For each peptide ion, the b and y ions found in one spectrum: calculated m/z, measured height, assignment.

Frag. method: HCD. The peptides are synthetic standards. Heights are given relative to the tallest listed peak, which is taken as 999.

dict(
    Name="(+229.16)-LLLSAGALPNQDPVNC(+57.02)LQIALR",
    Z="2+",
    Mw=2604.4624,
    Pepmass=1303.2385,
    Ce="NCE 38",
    masses=[175.119, 288.203, 343.254, 359.240, 456.338, 472.324, 569.422, 600.383, 656.454, 713.467, 727.492, 784.513, 819.425, 855.550, 873.497, 968.634, 987.540, 1086.609, 1179.730, 1183.662, 1298.688, 1307.788, 1422.815, 1426.747, 1540.790, 1637.843, 1750.927, 1878.985],
    heights=[200, 40, 909, 110, 999, 60, 609, 70, 460, 40, 220, 500, 20, 729, 50, 400, 60, 10, 10, 999, 40, 10, 50, 10, 10, 170, 20, 20],
    ion=["y1", "y2", "b1", "y3", "b2", "y4", "b3", "y5", "b4", "y6", "b5", "b6", "y14²⁺", "b7", "y7", "b8", "y8", "y9", "b10", "y10", "y11", "b11", "b12", "y12", "y13", "y14", "y15", "y17"]
)

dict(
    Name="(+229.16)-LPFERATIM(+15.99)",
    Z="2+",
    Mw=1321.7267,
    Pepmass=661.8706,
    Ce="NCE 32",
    masses=[166.053, 279.137, 343.254, 380.185, 436.763, 440.307, 472.282, 490.747, 522.806, 579.348, 587.375, 607.323, 716.418, 736.366, 883.434, 980.487, 1044.604],
    heights=[100, 50, 999, 10, 110, 10, 30, 20, 150, 310, 50, 40, 80, 10, 20, 490, 20],
    ion=["y1", "y2", "b1", "y3", "b5²⁺", "b2", "b6²⁺", "y8²⁺", "b7²⁺", "b8²⁺", "b3", "y5", "b4", "y6", "y7", "y8", "b7"]
)

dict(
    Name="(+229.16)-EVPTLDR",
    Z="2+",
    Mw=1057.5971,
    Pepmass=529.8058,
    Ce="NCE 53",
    masses=[175.119, 290.146, 359.213, 403.230, 458.281, 504.278, 555.334, 601.330, 656.382, 700.399],
    heights=[999, 60, 989, 40, 470, 30, 40, 50, 50, 40],
    ion=["y1", "y2", "b1", "y3", "b2", "y4", "b3", "y5", "b4", "y6"]
)

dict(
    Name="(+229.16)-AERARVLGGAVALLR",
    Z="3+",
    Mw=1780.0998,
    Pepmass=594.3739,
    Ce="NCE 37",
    masses=[175.119, 288.203, 293.679, 301.207, 401.287, 407.248, 430.250, 472.324, 570.346, 586.351, 598.385, 605.865, 655.399, 676.436, 690.917, 699.451, 747.459, 756.473, 804.001, 813.489, 869.557, 968.625],
    heights=[999, 40, 20, 70, 50, 150, 90, 80, 40, 80, 90, 50, 150, 120, 330, 50, 350, 180, 330, 360, 70, 60],
    ion=["y1", "y2", "b3²⁺", "b1", "y3", "b5²⁺", "b2", "y4", "b9²⁺", "b3", "y12²⁺", "b10²⁺", "b11²⁺", "y13²⁺", "b12²⁺", "y7", "b13²⁺", "y8", "b14²⁺", "b5", "y9", "y10"]
)

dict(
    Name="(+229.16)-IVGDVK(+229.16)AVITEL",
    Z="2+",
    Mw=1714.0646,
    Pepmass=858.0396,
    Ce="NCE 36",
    masses=[343.254, 442.323, 499.344, 535.852, 571.371, 614.371, 620.905, 677.447, 713.440, 727.971, 792.492, 1101.708, 1240.803, 1273.756, 1372.825],
    heights=[420, 160, 60, 220, 619, 370, 999, 559, 90, 260, 350, 130, 60, 80, 100],
    ion=["b1", "b2", "b3", "b6²⁺", "b7²⁺", "b4", "b8²⁺", "b9²⁺", "b5", "b10²⁺", "b11²⁺", "y8", "b8", "y10", "y11"]
)

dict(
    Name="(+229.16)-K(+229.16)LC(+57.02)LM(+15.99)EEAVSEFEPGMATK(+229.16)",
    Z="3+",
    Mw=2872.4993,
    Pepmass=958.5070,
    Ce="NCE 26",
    masses=[376.276, 417.241, 477.323, 548.361, 625.356, 679.401, 689.877, 725.396, 736.422, 774.930, 818.446, 833.475, 882.967, 956.502, 962.518, 1021.023, 1098.060, 1109.586, 1163.580, 1238.629, 1249.623, 1325.661, 1424.729, 1449.785, 1495.766, 1548.853],
    heights=[60, 220, 70, 120, 30, 20, 120, 250, 60, 480, 140, 999, 320, 280, 210, 929, 20, 180, 50, 80, 40, 200, 40, 30, 30, 40],
    ion=["y1", "y6²⁺", "y2", "y3", "b6²⁺", "y4", "b7²⁺", "b8²⁺", "y5", "b9²⁺", "b10²⁺", "y6", "b11²⁺", "b12²⁺", "y7", "b13²⁺", "b15²⁺", "y8", "b16²⁺", "y9", "b18²⁺", "y10", "y11", "b8", "y12", "b9"]
)

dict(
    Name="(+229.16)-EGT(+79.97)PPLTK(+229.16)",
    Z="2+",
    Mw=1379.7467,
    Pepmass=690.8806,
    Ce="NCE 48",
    masses=[344.234, 359.213, 376.276, 392.760, 416.234, 477.323, 590.407, 687.460, 784.513],
    heights=[20, 999, 879, 30, 709, 669, 210, 619, 440],
    ion=["y4²⁺", "b1", "y1", "y5²⁺", "b2", "y2", "y3", "y4", "y5"]
)

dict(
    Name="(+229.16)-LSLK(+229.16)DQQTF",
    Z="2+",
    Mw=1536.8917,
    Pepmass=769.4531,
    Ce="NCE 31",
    masses=[166.086, 267.134, 343.254, 430.286, 450.818, 508.331, 523.251, 543.370, 572.361, 636.390, 686.914, 900.628, 995.536, 1015.655, 1108.620, 1143.714, 1195.652, 1271.772],
    heights=[20, 20, 170, 80, 90, 999, 20, 50, 210, 529, 380, 20, 60, 70, 40, 30, 150, 10],
    ion=["y1", "y2", "b1", "b2", "b4²⁺", "b5²⁺", "y4", "b3", "b6²⁺", "b7²⁺", "b8²⁺", "b4", "y6", "b5", "y7", "b6", "y8", "b7"]
)

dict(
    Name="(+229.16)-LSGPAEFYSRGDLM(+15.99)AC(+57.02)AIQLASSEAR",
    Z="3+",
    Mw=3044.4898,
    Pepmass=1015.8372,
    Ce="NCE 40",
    masses=[175.119, 246.156, 343.254, 375.199, 430.286, 462.231, 487.308, 549.263, 584.361, 620.300, 655.398, 669.356, 697.867, 733.384, 755.380, 784.440, 811.922, 861.442, 885.440, 920.959, 931.509, 974.527, 1000.974, 1036.493, 1045.564, 1093.035, 1094.572, 1157.064, 1181.604, 1205.594, 1276.631],
    heights=[829, 959, 739, 70, 470, 130, 380, 200, 30, 320, 350, 150, 50, 370, 999, 929, 230, 400, 90, 60, 559, 270, 90, 120, 390, 50, 280, 50, 200, 340, 619],
    ion=["y1", "y2", "b1", "y3", "b2", "y4", "b3", "y5", "b4", "y6", "b5", "b10²⁺", "b11²⁺", "y7", "b12²⁺", "b6", "b13²⁺", "y8", "b14²⁺", "b15²⁺", "b7", "y9", "b16²⁺", "b17²⁺", "y10", "b18²⁺", "b8", "b19²⁺", "b9", "y11", "y12"]
)

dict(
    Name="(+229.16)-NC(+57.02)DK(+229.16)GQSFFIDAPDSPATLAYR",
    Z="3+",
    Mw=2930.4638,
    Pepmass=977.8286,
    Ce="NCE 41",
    masses=[175.119, 338.182, 344.213, 409.219, 488.768, 504.244, 517.279, 522.303, 581.308, 619.271, 623.351, 624.824, 694.388, 698.358, 771.892, 791.441, 828.434, 878.473, 885.948, 921.466, 993.500, 1033.550, 1090.553, 1161.590, 1248.641, 1276.617, 1389.701, 1536.769],
    heights=[430, 90, 160, 100, 60, 70, 120, 70, 300, 509, 80, 430, 60, 380, 280, 240, 60, 999, 460, 90, 120, 40, 310, 470, 30, 120, 50, 40],
    ion=["y1", "y2", "b1", "y3", "b4²⁺", "b2", "b5²⁺", "y4", "b6²⁺", "b3", "y5", "b7²⁺", "y6", "b8²⁺", "b9²⁺", "y7", "b10²⁺", "y8", "b11²⁺", "b12²⁺", "y9", "b5", "y10", "y11", "b7", "y12", "y13", "y14"]
)

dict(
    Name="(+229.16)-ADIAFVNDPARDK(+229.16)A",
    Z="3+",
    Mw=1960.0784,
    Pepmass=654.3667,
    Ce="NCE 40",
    masses=[301.207, 359.724, 395.243, 416.234, 443.769, 447.313, 529.318, 562.340, 600.355, 681.372, 716.891, 747.424, 757.894, 773.433, 830.946, 846.492, 886.531, 960.535, 1075.562, 1115.601],
    heights=[50, 20, 10, 310, 999, 100, 130, 60, 220, 10, 10, 140, 20, 40, 10, 50, 70, 20, 140, 10],
    ion=["b1", "y4²⁺", "y5²⁺", "b2", "y6²⁺", "y2", "b3", "y3", "b4", "y10²⁺", "y11²⁺", "b5", "b12²⁺", "y12²⁺", "y13²⁺", "b6", "y6", "b7", "b8", "y8"]
)

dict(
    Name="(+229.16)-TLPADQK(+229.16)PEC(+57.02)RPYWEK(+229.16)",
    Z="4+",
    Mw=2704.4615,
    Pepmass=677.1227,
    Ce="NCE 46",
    masses=[331.218, 376.276, 444.302, 505.318, 541.355, 606.871, 612.392, 634.326, 660.357, 691.398, 698.848, 719.919, 727.419, 747.374, 754.730, 854.461, 855.477, 951.514, 1131.591, 1267.646, 1493.741],
    heights=[999, 430, 679, 300, 30, 150, 90, 110, 50, 280, 10, 30, 360, 100, 20, 120, 110, 270, 20, 20, 70],
    ion=["b1", "y1", "b2", "y2", "b3", "b7²⁺", "b4", "y7²⁺", "y11³⁺", "y3", "y8²⁺", "b9²⁺", "b5", "y9²⁺", "y14³⁺", "y4", "b6", "y5", "y14²⁺", "y7", "y9"]
)